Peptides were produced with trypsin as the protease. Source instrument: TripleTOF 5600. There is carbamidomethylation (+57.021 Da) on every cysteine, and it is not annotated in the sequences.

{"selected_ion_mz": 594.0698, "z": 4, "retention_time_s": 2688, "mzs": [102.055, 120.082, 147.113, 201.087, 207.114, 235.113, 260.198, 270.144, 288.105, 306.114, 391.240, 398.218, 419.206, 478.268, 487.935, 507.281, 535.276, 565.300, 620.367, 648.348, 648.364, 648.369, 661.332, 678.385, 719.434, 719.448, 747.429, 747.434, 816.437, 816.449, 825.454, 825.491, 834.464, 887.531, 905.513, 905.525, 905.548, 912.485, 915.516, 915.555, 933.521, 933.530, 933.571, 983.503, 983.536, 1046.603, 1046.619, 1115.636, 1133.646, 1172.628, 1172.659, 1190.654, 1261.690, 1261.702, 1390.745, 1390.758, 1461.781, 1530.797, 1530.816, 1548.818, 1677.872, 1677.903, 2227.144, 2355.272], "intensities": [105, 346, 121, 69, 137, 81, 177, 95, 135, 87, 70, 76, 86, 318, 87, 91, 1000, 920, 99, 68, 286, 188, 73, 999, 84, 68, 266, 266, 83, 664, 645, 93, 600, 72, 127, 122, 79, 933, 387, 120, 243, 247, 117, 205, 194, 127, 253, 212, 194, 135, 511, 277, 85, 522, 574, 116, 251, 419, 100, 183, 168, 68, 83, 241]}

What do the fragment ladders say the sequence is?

Charge 4+ and m/z 594.0698 put the neutral mass of the precursor at 2372.250 Da.

Reading the y ions from the C-terminus, with water plus a proton (19.018) as the start:
y1 147.113: +128.095 = K
y2 260.198: +113.085 = L/I
y3 391.240: +131.042 = M
y4 478.268: +87.028 = S
y5 565.300: +87.032 = S
y6 678.385: +113.085 = L/I
y7 825.454: +147.069 = F
y8 912.485: +87.031 = S
y9 983.536: +71.051 = A
Step from the final y ion to the whole peptide (MH+): 1389.72 = an unread stretch

b ladder (N-terminus first), start = proton (1.007):
b ion 398.218: +397.211 = an unread stretch
b ion 535.276: +137.058 = H
b ion 648.364: +113.088 = L/I
b ion 747.429: +99.065 = V
b ion 834.464: +87.035 = S
b ion 933.530: +99.066 = V
b ion 1046.603: +113.073 = L/I
b ion 1133.646: +87.043 = S
b ion 1190.654: +57.008 = G
b ion 1261.702: +71.048 = A
b ion 1390.745: +129.043 = E
b ion 1461.781: +71.036 = A
b ion 1548.818: +87.037 = S
b ion 2227.144: +678.326 = an unread stretch
From the last b ion to the whole peptide (MH+, less water): 128.10 = K

So far the sequence reads [gap 397.211]HLVSVLSGAEASFLSSMLK, with masses in place of the unread parts. Mass does not tell L from I, so L stands for either.

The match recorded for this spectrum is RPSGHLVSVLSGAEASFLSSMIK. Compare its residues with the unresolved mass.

The gap of 397.211 is RPSG, calculated 397.207.
Calculated mass 2372.252 Da; observed 2372.250 Da.

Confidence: near certain
Fragment matches: 102.055 = E immonium, 120.082 = F immonium, 147.113 = y1, 201.087 = int AE, 260.198 = y2, 288.105 = int SSM-18, 306.114 = int SSM, 391.240 = y3, 398.218 = b4, 478.268 = y4, 487.935 = b15^3, 507.281 = a5, 535.276 = b5, 565.300 = y5, 620.367 = a6, 648.364 = b6, 678.385 = y6, 719.434 = a7, 747.429 = b7, 816.449 = b8-18, 825.454 = y7, 834.464 = b8, 912.485 = y8, 915.516 = b9-18, 933.530 = b9, 983.503 = b20-17^2, 983.536 = y9, 1046.603 = b10, 1115.636 = b11-18, 1133.646 = b11, 1172.659 = b12-18, 1190.654 = b12, 1261.702 = b13, 1390.745 = b14, 1461.781 = b15, 1530.797 = b16-18, 1548.818 = b16, 1677.872 = b17-18, 2227.144 = b22